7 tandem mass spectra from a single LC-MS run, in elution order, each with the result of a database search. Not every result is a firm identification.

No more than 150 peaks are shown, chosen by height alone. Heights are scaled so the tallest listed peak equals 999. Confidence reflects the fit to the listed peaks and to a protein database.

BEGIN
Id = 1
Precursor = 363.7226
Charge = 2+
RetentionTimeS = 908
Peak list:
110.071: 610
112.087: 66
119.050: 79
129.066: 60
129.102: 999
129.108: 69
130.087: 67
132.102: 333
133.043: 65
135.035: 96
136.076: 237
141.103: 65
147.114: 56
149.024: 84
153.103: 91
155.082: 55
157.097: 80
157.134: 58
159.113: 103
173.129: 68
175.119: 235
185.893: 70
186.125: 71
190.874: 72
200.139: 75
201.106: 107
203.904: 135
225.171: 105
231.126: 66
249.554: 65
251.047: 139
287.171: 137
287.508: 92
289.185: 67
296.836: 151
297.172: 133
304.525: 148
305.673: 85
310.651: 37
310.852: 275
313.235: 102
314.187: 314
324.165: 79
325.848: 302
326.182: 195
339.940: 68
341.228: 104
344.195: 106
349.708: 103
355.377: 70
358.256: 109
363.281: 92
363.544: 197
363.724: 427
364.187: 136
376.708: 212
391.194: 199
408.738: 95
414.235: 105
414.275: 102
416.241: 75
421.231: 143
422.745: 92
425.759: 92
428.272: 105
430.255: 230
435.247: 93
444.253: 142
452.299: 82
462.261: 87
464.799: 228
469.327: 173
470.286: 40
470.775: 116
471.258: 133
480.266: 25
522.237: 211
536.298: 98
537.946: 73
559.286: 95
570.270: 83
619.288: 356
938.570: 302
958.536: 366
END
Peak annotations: 314.187 (y4) | 363.724 (precursor++) | 112.087 (immonium R-NH3)
Match: KRGAPAGA-(-0.98) (confidence 30%)
Probable co-eluting peptide: RLAKPMSER/3 at m/z 363.21, with 175.119 (y1) | 341.228 (b3) | 391.194 (y3) | 469.327 (b4) | 522.237 (y4) | 619.288 (y5)

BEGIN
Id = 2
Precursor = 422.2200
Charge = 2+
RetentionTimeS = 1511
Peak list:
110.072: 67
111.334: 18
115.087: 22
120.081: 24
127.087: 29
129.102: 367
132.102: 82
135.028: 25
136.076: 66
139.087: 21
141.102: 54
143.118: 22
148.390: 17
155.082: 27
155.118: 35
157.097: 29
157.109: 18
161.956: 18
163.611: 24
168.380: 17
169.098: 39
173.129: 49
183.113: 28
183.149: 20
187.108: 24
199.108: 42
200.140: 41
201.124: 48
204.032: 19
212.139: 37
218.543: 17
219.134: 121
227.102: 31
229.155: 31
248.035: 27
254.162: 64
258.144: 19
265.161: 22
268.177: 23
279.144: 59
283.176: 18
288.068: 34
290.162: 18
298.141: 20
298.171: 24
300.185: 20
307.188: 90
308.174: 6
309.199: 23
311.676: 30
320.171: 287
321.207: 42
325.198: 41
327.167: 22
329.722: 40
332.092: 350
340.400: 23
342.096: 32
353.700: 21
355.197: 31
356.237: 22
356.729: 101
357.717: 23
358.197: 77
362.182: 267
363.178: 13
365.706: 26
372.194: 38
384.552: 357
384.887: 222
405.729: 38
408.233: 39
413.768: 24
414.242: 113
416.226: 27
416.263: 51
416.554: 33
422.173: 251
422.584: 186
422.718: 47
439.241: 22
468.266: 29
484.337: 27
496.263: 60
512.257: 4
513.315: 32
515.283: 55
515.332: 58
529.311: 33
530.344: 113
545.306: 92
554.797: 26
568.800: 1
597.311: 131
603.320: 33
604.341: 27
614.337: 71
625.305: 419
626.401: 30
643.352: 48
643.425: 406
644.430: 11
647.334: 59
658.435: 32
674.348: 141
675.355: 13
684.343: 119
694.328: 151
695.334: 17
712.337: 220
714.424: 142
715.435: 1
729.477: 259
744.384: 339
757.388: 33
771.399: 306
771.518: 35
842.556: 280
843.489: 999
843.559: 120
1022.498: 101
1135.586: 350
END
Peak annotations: -
Match: no reliable match

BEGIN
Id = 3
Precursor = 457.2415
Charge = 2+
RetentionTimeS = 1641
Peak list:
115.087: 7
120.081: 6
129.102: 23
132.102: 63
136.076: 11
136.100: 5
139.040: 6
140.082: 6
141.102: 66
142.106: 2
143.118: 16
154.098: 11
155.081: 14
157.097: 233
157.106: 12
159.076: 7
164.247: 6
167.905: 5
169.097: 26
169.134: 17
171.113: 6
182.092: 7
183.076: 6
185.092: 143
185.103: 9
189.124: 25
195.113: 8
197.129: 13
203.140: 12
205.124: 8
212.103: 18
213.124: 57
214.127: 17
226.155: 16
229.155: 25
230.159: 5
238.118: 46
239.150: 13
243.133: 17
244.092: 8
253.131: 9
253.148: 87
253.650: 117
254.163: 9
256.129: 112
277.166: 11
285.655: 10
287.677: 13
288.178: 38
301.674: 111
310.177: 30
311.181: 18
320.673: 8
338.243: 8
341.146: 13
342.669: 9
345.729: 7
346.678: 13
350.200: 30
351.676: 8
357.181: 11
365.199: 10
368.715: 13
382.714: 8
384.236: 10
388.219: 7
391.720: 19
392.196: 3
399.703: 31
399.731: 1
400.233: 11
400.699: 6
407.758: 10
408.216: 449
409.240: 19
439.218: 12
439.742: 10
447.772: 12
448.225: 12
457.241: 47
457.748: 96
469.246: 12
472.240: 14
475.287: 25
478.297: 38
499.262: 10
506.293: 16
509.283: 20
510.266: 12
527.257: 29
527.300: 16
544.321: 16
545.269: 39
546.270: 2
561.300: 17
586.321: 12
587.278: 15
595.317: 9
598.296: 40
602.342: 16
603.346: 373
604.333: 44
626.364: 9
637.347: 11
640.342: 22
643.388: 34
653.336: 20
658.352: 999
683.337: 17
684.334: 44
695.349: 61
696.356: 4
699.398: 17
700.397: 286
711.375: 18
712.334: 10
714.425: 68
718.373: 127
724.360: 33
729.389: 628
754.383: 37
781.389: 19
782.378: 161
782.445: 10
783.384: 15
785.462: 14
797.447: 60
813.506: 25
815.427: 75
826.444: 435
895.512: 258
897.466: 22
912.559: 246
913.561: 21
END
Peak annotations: 132.102 (y1 +L) | 561.300 (y5) | 658.352 (y6 +P) | 729.389 (y7 +A) | 365.199 (y7++) | 826.444 (y8 +P) | 185.092 (b2 +SP) | 256.129 (b3 +A) | 509.283 (b5 +PR) | 653.336 (b7 +SG) | 782.378 (b8 +E) | 243.133 (y2-H2O) | 640.342 (y6-H2O) | 320.673 (y6-H2O++) | 711.375 (y7-H2O) | 238.118 (b3-H2O) | 157.097 (a2) | 754.383 (a8) | 457.241 (precursor++) | 141.102 (internal PA-CO) | 169.097 (internal PA) | 254.163 (internal PR) | 527.257 (internal PRSGE) | 142.106 (internal PA-CO isotope) | 783.384 (b8 isotope)
Match: SPAPRSGEL (confidence 98%)

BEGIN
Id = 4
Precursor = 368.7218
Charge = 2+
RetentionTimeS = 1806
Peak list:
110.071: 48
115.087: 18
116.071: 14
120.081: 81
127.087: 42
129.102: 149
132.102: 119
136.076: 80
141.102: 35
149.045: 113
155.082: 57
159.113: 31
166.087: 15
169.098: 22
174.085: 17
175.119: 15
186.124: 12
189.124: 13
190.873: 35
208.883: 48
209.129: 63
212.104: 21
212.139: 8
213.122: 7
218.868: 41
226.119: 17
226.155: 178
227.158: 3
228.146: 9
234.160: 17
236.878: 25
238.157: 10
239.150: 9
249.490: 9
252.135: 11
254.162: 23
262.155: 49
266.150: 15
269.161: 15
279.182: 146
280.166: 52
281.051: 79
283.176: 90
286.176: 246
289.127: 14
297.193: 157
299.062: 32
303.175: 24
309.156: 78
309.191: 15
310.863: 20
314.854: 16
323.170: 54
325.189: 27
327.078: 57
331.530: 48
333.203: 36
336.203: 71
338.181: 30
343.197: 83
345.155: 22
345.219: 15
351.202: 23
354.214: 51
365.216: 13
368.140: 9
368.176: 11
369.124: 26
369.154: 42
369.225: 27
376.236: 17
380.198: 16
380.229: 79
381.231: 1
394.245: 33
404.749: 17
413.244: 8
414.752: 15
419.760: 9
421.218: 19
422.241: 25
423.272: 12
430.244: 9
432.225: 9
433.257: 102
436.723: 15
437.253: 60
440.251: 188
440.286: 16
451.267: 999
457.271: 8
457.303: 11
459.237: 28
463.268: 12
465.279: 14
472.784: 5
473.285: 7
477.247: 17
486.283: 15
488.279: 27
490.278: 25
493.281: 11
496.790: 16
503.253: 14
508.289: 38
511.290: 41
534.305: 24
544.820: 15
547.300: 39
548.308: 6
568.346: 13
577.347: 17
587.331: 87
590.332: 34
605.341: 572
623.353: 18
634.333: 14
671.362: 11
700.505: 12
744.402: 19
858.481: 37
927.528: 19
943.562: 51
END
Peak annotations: 132.102 (y1 +L) | 189.124 (y2 +G) | 286.176 (y3 +P) | 343.197 (y4 +G) | 440.251 (y5 +P) | 511.290 (y6 +A) | 226.155 (b2 +KP) | 297.193 (b3 +A) | 394.245 (b4 +P) | 451.267 (b5 +G) | 605.341 (b7 +PG) | 303.175 (b7++) | 325.189 (y4-H2O) | 209.129 (b2-NH3) | 279.182 (b3-H2O) | 280.166 (b3-NH3) | 376.236 (b4-H2O) | 433.257 (b5-H2O) | 266.150 (b6-NH3++) | 587.331 (b7-H2O) | 423.272 (a5) | 577.347 (a7) | 127.087 (internal PG-CO) | 141.102 (internal PA-CO) | 155.082 (internal PG) | 169.098 (internal PA) | 212.104 (internal GPG) | 226.119 (internal APG) | 252.135 (internal PGP) | 309.156 (internal PGPG) | 323.170 (internal PAPG) | 477.247 (internal PAPGPG) | 227.158 (b2 isotope)
Match: KPAPGPGL (confidence 90%)

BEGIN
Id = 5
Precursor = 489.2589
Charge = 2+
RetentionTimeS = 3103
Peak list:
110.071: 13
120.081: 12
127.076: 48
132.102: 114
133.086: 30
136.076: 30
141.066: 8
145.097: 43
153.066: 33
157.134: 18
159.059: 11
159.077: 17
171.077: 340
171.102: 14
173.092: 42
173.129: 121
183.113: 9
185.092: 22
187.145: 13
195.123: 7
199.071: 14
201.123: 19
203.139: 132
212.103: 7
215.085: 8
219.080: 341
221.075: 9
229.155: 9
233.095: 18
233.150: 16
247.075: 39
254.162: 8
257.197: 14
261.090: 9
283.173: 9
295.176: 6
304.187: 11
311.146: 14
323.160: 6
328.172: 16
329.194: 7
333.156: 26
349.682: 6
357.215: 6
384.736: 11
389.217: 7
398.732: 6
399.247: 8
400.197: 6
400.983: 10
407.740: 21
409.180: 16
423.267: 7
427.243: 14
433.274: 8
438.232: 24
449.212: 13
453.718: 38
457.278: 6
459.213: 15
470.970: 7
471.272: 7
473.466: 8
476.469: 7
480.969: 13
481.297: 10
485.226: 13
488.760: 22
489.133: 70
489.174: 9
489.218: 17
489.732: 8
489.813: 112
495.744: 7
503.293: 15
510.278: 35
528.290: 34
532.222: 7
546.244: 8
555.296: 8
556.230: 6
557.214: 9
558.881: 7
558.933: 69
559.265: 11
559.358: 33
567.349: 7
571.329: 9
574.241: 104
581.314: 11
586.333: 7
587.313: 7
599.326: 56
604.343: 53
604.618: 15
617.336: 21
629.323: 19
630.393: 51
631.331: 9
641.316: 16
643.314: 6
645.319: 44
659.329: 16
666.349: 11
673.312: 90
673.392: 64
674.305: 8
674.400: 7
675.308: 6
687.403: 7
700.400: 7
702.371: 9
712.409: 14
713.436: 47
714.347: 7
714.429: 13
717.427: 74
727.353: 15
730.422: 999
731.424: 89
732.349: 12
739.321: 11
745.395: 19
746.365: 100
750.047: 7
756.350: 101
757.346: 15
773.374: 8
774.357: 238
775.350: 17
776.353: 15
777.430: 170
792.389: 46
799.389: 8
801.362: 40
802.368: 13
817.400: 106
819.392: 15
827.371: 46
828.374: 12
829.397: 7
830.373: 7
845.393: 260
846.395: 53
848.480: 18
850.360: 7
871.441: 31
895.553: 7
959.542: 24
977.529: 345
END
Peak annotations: 132.102 (y1 +L) | 233.150 (y2 +T) | 503.293 (y4 +RN) | 604.343 (y5 +T) | 717.427 (y6 +L) | 261.090 (b2 +EM) | 586.333 (y5-H2O) | 587.313 (y5-NH3) | 700.400 (y6-NH3) | 727.353 (b6-H2O) | 233.095 (a2)
Match: EMLTRNTL (confidence 90%)
Probable co-eluting peptide: DMGNRVTAL/2 at m/z 488.75, with 203.139 (y2) | 247.075 (b2) | 304.187 (y3) | 559.358 (y5) | 574.241 (b5) | 673.312 (b6) | 730.422 (y7) | 774.357 (b7) | 845.393 (b8)

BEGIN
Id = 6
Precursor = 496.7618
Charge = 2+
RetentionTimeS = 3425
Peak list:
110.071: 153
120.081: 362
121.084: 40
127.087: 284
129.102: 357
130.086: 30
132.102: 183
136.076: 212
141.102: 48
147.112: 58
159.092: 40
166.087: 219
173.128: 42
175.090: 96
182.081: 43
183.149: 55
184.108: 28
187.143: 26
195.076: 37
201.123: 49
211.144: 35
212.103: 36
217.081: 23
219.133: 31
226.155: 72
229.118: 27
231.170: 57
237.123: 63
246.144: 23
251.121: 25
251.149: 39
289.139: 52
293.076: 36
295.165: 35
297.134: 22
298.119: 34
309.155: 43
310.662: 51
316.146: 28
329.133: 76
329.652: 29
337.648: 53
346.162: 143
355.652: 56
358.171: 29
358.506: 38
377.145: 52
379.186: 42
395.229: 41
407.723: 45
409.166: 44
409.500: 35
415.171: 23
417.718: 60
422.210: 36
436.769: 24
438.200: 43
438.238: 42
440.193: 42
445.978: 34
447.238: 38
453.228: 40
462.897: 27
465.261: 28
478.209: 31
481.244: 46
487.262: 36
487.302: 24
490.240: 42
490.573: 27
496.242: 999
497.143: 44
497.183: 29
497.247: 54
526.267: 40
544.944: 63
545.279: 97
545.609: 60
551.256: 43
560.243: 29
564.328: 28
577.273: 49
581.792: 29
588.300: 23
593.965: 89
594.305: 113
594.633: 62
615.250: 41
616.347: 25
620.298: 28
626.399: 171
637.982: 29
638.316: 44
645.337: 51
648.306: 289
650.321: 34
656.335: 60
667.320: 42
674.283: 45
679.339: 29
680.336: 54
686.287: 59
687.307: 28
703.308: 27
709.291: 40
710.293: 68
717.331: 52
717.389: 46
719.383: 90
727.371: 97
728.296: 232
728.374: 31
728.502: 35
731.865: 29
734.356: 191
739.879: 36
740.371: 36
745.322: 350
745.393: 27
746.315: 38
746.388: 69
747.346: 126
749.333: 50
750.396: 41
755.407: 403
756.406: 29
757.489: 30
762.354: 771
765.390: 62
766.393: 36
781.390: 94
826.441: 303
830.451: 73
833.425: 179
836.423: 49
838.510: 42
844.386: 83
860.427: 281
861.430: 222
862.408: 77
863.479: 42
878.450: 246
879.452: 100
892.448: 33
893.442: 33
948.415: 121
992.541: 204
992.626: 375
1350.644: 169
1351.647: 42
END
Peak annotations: -
Match: no peptide assigned

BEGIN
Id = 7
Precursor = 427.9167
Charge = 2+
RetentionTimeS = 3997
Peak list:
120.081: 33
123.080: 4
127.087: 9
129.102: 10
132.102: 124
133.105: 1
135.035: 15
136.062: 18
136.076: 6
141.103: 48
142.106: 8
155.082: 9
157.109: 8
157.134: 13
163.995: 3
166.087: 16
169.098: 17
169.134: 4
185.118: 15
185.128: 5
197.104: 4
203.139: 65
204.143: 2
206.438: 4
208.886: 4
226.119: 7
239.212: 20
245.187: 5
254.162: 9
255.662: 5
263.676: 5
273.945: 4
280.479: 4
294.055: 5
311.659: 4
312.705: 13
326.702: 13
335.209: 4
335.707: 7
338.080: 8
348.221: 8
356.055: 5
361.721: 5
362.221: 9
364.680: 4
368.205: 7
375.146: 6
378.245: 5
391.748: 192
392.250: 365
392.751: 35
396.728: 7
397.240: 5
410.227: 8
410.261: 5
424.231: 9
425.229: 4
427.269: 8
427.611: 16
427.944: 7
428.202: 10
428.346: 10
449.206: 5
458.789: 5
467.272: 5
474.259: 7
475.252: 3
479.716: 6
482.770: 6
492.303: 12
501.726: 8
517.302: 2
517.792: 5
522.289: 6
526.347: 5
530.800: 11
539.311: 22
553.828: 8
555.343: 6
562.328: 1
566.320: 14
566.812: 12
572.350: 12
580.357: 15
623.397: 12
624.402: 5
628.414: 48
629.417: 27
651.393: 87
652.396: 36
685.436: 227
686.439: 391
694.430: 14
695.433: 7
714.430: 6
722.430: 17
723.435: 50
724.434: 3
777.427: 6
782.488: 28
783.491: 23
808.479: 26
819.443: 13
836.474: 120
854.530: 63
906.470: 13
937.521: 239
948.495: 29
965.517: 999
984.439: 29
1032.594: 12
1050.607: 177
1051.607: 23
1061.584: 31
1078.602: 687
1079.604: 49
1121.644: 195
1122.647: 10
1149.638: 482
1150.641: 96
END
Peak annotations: -
Match: unidentified

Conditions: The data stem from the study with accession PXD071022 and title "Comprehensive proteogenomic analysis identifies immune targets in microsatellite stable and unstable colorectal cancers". The sample is from Homo sapiens. Conditions of this sample: material: primary tumor tissue (colon); clinical group: colorectal adenocarcinoma; extract: HLA class I peptides (W6/32 immunoprecipitation). There was no protease digestion in this experiment. Source instrument: Orbitrap Ascend.